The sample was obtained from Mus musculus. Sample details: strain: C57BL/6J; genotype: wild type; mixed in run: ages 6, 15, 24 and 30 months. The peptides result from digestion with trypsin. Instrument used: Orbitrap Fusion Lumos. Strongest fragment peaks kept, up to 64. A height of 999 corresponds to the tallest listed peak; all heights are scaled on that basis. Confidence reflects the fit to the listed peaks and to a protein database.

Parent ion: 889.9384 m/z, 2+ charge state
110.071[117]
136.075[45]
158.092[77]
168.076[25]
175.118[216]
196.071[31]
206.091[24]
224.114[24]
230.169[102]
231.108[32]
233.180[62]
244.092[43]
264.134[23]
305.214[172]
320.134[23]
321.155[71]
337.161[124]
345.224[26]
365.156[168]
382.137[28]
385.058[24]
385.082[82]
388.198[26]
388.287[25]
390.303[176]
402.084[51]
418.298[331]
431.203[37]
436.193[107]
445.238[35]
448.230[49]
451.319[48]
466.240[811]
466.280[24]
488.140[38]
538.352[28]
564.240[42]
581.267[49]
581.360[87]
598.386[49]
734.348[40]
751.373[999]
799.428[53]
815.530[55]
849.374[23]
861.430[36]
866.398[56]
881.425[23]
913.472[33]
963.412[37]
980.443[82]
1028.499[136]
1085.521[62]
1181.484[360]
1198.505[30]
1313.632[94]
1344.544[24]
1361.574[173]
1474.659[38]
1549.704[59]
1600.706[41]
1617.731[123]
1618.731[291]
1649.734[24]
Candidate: [TMTpro]-IYW[Dioxidation]NDGLDQYR (0.90)
Share of listed intensity explained: 69%; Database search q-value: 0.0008; Source protein: Bifunctional 3'-phosphoadenosine 5'-phosphosulfate synthase 1 (Papss1, Q60967); Residues: 387-397; Organism: Mus musculus; Order taken from the database: Q9-Y10
Assignments:
110.071[117] "n/a"
136.075[45] "Y immonium"
158.092[77] "y1-NH3"
168.076[25] "n/a"
175.118[216] "y1"
196.071[31] "n/a"
206.091[24] "n/a"
224.114[24] "n/a"
230.169[102] "n/a"
231.108[32] "n/a"
233.180[62] "n/a"
244.092[43] "internal DQ"
264.134[23] "n/a"
305.214[172] "intact tag"
320.134[23] "n/a"
321.155[71] "y2-NH3"
337.161[124] "n/a"
345.224[26] "n/a"
365.156[168] "n/a"
382.137[28] "internal YW[Dioxidation]"
385.058[24] "n/a"
385.082[82] "n/a"
388.198[26] "n/a"
388.287[25] "n/a"
390.303[176] "a1"
402.084[51] "n/a"
418.298[331] "b1"
431.203[37] "n/a"
436.193[107] "n/a"
445.238[35] "n/a"
448.230[49] "y3-H2O"
451.319[48] "n/a"
466.240[811] "y3"
466.280[24] "n/a"
488.140[38] "n/a"
538.352[28] "n/a"
564.240[42] "y4-NH3"
581.267[49] "y4"
581.360[87] "b2"
598.386[49] "n/a"
734.348[40] "y6-NH3"
751.373[999] "y6"
799.428[53] "b3"
815.530[55] "n/a"
849.374[23] "y7-NH3"
861.430[36] "n/a"
866.398[56] "y7"
881.425[23] "parent-NH3^2"
913.472[33] "b4"
963.412[37] "y8-NH3"
980.443[82] "y8"
1028.499[136] "b5"
1085.521[62] "b6"
1181.484[360] "y9-NH3"
1198.505[30] "y9"
1313.632[94] "b8"
1344.544[24] "y10-NH3"
1361.574[173] "y10"
1474.659[38] "n/a"
1549.704[59] "n/a"
1600.706[41] "n/a"
1617.731[123] "n/a"
1618.731[291] "n/a"
1649.734[24] "n/a"